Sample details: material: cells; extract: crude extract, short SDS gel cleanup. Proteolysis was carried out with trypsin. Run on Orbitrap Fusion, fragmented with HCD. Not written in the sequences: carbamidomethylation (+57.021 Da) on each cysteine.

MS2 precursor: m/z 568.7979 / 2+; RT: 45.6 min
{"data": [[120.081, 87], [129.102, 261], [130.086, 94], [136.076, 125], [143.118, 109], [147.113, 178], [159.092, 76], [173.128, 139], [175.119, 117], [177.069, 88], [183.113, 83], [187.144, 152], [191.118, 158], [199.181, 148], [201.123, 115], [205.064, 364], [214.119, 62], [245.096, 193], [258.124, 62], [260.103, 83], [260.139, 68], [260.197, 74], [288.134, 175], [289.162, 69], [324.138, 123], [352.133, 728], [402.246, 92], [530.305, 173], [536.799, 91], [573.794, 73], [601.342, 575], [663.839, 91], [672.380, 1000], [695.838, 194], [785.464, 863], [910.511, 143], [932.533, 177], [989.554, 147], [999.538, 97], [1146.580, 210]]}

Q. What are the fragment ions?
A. 175.119: y(1) +R; 289.162: y(2) +N; 402.246: y(3) +L; 530.305: y(4) +Q; 601.342: y(5) +A; 672.380: y(6) +A; 785.464: y(7) +L; 932.533: y(8) +F; 989.554: y(9) +G; 205.064: b(2) +M(ox)G; 352.133: b(3) +F; 288.134: b(3)-CH4SO; 177.069: a(2); 324.138: a(3); 536.799: precursor-CH4SO 2+; 120.081: imm. F

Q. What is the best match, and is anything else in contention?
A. M(ox)GFLAAQLNR
Estimated confidence: 99%

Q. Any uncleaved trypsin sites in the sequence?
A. Zero.

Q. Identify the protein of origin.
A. D-3-phosphoglycerate dehydrogenase (serA, A0AA86DXH8, Sulfurospirillum multivorans), residues 338 to 347.